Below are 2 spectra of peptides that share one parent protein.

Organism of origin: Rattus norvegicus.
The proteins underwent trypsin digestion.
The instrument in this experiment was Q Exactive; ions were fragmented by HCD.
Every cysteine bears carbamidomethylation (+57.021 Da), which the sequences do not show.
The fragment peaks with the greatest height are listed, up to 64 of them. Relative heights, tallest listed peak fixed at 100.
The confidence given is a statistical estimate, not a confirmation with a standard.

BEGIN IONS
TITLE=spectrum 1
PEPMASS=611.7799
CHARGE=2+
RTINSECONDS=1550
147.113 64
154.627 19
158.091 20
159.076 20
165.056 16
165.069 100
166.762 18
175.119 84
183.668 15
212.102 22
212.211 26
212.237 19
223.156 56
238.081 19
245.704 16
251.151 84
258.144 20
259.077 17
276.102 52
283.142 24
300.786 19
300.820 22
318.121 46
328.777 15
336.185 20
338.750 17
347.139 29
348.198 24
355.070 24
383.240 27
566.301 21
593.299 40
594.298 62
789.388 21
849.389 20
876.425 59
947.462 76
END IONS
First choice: M[+15.9949]QASYQDHVK, 99%
Peak annotations: 147.113 y1; 212.102 b2-CH4SO; 259.077 b2-NH3; 276.102 b2; 283.142 b3-CH4SO; 347.139 b3; 383.240 y3; 789.388 y6; 876.425 y7; 947.462 y8

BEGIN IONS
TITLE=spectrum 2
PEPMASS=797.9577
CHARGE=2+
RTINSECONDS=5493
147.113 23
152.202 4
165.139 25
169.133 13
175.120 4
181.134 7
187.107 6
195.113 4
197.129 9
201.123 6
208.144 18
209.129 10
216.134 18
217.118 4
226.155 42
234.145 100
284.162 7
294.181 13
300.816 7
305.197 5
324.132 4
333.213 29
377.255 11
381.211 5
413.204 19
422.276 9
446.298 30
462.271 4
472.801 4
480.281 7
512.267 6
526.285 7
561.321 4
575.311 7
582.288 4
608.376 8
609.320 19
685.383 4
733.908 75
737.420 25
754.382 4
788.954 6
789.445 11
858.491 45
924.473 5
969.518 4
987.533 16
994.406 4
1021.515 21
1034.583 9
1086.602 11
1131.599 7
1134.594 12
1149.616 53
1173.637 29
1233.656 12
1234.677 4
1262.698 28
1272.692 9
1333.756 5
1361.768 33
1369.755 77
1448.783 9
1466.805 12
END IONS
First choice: KPPVSVEPSLDIVSK, 99%
Peak annotations: 147.113 y1; 169.133 int(PV-CO); 187.107 int(VS); 195.113 int(PP); 197.129 int(PV); 201.123 int(SL); 208.144 b2-H2O; 209.129 b2-NH3; 216.134 y2-H2O; 217.118 y2-NH3; 226.155 b2; 234.145 y2; 284.162 int(PVS); 294.181 int(PPV); 305.197 b3-H2O; 333.213 y3; 381.211 int(PPVS); 413.204 int(SVEP); 422.276 b4; 446.298 y4; 480.281 int(PPVSV); 526.285 int(PSLDI); 561.321 y5; 575.311 b11++; 608.376 b6; 609.320 int(PPVSVE); 685.383 y13++; 733.908 y14++; 737.420 b7; 788.954 precursor-H2O++; 789.445 precursor-NH3++; 858.491 y8; 969.518 y9-H2O; 987.533 y9; 1034.583 b10; 1086.602 y10; 1131.599 b11-H2O; 1149.616 b11; 1173.637 y11; 1262.698 b12; 1272.692 y12; 1361.768 b13; 1369.755 y13; 1466.805 y14

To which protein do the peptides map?
Ribosome-binding protein 1 (Rrbp1, F1M853).

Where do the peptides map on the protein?
MQASYQDHVK (812-821), KPPVSVEPSLDIVSK (1146-1160).

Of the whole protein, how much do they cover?
25 of its 1453 residues (2%).